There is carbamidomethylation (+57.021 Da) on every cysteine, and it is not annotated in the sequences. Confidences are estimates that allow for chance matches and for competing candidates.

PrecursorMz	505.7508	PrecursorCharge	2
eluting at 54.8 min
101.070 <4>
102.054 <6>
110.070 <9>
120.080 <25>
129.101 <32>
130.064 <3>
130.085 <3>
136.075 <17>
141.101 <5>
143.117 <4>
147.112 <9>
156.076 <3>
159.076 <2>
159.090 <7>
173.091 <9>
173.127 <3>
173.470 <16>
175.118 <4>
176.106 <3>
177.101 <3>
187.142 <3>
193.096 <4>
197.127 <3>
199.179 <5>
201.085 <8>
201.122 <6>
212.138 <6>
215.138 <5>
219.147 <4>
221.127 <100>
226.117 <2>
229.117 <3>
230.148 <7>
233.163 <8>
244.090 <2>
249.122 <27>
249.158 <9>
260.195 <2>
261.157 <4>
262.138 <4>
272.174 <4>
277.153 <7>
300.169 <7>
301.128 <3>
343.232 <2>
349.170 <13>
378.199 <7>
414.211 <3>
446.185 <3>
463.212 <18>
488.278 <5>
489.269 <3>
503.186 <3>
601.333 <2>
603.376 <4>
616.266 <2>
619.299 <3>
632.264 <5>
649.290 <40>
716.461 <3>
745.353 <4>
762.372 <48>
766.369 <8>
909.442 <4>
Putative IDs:
1. TFIWNSDK	secure
Mods: none | Molecular formula: C47H67N11O14 | Calculated monoisotopic mass: 1009.4869 Da | Matched intensity: 65% | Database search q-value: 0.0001 | Source protein: Sodium/potassium-transporting ATPase subunit beta (H4Q32_012121, A0ABQ8ML33) | Organism: Labeo rohita | Measured neutral mass: 1009.487 Da | Order not fixed by the main ion series: none
Assignments:
120.08,imm F
129.10,y1-H2O
130.09,y1-NH3
147.11,y1
159.09,imm W
221.13,a2
233.16,internal FI-CO
249.12,b2
261.16,internal FI
262.14,y2
272.17,internal IW-CO
300.17,internal IW
301.13,internal WN
349.17,y3
414.21,internal IWN
446.19,y4-NH3
463.21,y4
503.19,internal WNSD
632.26,y5-NH3
649.29,y5
745.35,y6-NH3
762.37,y6
909.44,y7

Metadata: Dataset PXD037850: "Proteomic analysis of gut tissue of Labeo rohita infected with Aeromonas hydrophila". Sample source (organism): Labeo rohita. Conditions of this sample: material: intestine tissue; treatment: vehicle (PBS injection); time: 48 hours post infection. Proteins were cut into peptides with trypsin. Tandem mass spectra were obtained on Orbitrap Fusion by means of HCD fragmentation.